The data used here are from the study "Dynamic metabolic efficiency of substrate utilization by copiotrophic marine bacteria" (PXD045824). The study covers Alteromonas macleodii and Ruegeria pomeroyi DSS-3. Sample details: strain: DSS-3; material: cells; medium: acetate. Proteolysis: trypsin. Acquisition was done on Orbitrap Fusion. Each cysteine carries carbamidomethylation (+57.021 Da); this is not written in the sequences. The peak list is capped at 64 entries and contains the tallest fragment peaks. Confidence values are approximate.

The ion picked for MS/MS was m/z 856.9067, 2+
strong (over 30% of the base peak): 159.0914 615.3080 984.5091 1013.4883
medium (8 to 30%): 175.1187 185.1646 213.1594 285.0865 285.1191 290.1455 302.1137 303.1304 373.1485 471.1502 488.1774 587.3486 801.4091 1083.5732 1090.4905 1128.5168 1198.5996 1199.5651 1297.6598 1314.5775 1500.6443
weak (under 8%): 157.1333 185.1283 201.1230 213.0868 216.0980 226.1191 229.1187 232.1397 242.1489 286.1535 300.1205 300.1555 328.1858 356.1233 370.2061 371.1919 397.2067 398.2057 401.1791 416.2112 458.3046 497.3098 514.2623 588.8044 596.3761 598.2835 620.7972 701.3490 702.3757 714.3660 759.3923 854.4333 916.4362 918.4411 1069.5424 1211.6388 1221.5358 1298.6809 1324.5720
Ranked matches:
- LVWDADPDSVPVEDR, 99%
Mods: none | Calculated monoisotopic mass: 1711.8053 Da | Intensity explained: 56% | Protein match: Sulfur carrier protein FdhD (fdhD, Q5LX92) | Position in protein: 271-285 | Species: Ruegeria pomeroyi
Marked peaks: 159.0914 = imm(W), 175.1187 = y1, 185.1646 = a2, 201.1230 = int VE-CO, 213.0868 = int DP, 213.1594 = b2, 229.1187 = int VE, 286.1535 = int VW, 290.1455 = y2, 300.1205 = int PDS, 302.1137 = int WD, 373.1485 = int WDA, 401.1791 = y3-H2O, 488.1774 = int WDAD, 514.2623 = b4, 598.2835 = y5-NH3, 615.3080 = y5, 801.4091 = y7, 916.4362 = y8, 1013.4883 = y9, 1128.5168 = y10, 1314.5775 = y12